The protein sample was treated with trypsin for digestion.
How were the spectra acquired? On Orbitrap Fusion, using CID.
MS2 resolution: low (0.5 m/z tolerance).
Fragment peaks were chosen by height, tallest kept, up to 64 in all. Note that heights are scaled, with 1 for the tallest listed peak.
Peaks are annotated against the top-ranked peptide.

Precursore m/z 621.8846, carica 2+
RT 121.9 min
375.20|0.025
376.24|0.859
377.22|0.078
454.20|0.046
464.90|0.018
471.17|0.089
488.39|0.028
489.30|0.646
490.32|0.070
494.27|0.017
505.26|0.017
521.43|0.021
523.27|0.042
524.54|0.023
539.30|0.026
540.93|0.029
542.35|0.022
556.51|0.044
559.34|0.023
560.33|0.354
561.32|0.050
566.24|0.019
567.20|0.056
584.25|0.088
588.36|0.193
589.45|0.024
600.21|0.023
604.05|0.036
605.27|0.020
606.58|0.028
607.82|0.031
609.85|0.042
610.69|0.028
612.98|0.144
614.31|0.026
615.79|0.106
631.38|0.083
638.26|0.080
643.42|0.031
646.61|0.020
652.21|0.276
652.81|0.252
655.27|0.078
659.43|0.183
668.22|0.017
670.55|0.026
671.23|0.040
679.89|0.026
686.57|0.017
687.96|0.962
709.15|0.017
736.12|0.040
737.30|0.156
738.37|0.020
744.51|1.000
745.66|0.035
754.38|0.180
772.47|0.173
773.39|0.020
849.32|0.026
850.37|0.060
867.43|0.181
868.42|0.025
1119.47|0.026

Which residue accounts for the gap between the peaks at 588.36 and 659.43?
The distance between the peaks is 71.07, which fits the residue mass of alanine (A), 71.04.

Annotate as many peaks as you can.
376.24  y1
377.22  y1 13C
454.20  b5-NH3
471.17  b5
489.30  y2
490.32  y2 13C
566.24  b6-H2O
567.20  b6-NH3
584.25  b6
588.36  y3
589.45  y3 13C
612.98  parent-H2O++
638.26  b7-NH3
655.27  b7
659.43  y4
737.30  b8-NH3
738.37  b8-NH3 13C
754.38  b8
772.47  y5
773.39  y5 13C
850.37  b9-NH3
867.43  b9
868.42  b9 13C

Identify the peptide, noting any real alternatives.
* AGDNILAVLK[TMT6plex] (near certain)

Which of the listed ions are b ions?
b5, b6, b7, b8 and b9.